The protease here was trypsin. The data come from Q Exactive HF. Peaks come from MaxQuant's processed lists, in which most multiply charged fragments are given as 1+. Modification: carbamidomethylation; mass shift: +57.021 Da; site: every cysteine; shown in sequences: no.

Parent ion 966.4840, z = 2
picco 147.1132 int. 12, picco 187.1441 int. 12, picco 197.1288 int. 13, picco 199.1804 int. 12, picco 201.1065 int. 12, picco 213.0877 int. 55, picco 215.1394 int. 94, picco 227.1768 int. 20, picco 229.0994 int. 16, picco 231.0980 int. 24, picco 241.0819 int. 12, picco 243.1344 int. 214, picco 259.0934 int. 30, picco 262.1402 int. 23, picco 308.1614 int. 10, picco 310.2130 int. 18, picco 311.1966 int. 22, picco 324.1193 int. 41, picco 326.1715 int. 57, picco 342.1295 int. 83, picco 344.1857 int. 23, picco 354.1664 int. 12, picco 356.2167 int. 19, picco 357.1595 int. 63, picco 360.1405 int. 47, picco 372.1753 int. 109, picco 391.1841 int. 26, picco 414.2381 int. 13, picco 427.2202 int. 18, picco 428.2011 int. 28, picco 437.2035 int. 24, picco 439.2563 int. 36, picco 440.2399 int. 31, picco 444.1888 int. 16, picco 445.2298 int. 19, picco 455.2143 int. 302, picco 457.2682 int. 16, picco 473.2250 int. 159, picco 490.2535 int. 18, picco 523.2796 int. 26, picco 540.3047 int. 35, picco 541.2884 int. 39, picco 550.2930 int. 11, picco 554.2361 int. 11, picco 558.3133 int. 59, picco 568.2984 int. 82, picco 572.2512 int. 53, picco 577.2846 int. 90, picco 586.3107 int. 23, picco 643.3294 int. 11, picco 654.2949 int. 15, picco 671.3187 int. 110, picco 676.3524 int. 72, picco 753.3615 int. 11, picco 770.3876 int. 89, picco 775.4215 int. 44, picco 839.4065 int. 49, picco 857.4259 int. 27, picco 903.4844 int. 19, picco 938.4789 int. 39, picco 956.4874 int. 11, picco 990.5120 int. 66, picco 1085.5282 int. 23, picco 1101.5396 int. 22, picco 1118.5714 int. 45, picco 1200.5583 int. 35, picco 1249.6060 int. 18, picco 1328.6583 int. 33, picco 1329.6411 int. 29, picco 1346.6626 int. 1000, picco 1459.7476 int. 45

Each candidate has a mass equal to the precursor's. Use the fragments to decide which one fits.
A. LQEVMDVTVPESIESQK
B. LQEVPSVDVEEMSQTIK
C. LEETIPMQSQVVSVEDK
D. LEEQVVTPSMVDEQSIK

C: LEETIPMQSQVVSVEDK. Matched ions (b and y): 2 for A, 1 for B, 17 for C and 4 for D.

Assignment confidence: 99%
Ions assigned: y1 at 147.1132; int. PM-CO at 201.1065; int. ET-H2O at 213.0877; a2 at 215.1394; int. PM at 229.0994; int. ET at 231.0980; int. EE-H2O at 241.0819; b2 at 243.1344; int. EE at 259.0934; y2 at 262.1402; int. EET-H2O at 342.1295; a3 at 344.1857; b3-H2O at 354.1664; int. PMQ at 357.1595; int. EET at 360.1405; b3 at 372.1753; y3 at 391.1841; int. SQVV at 414.2381; int. PMQS at 444.1888; a4 at 445.2298; b4-H2O at 455.2143; b4 at 473.2250; y4 at 490.2535; a5 at 558.3133; b5-H2O at 568.2984; int. PMQSQ at 572.2512; y5 at 577.2846; b5 at 586.3107; int. PMQSQV at 671.3187; y6 at 676.3524; y7 at 775.4215; y8 at 903.4844; y9 at 990.5120; y10-NH3 at 1101.5396; y10 at 1118.5714; y11 at 1249.6060; y12-H2O at 1328.6583; y12-NH3 at 1329.6411; y12 at 1346.6626; y13 at 1459.7476